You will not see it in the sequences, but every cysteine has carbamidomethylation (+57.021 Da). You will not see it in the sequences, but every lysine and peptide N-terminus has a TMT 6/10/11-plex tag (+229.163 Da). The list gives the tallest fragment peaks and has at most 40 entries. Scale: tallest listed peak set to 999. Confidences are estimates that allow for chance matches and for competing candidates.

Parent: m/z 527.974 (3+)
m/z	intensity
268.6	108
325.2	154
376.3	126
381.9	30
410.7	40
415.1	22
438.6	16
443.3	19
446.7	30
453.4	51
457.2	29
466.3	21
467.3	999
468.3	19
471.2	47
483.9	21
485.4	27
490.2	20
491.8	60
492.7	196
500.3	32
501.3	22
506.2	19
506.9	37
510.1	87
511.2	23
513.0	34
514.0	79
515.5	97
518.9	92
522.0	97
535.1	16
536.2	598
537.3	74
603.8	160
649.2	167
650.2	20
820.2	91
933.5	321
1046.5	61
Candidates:
1. DITFNIICK [99%]
Calculated mass: 1580.9002 Da; Share of listed intensity explained: 73%; Backbone bonds with an ion: 4 of 8; Taxon: Mus musculus; Observed mass: 1580.900 Da
Explained peaks:
* 268.6 = y2++
* 325.2 = y3++
* 376.3 = y1+
* 381.9 = y4++
* 410.7 = b5++
* 467.3 = b6++
* 522.0 = parent-H2O+++
* 536.2 = y2+
* 537.3 = y2+ isotope
* 603.8 = b8++
* 649.2 = y3+
* 650.2 = y3+ isotope
* 820.2 = b5+
* 933.5 = b6+
* 1046.5 = b7+

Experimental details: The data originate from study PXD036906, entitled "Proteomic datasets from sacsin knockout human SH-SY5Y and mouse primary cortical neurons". Sample: Mus musculus. Protease for the digest: trypsin. How were the ions fragmented? By CID. The fragment scans are low resolution (about ±0.5 m/z).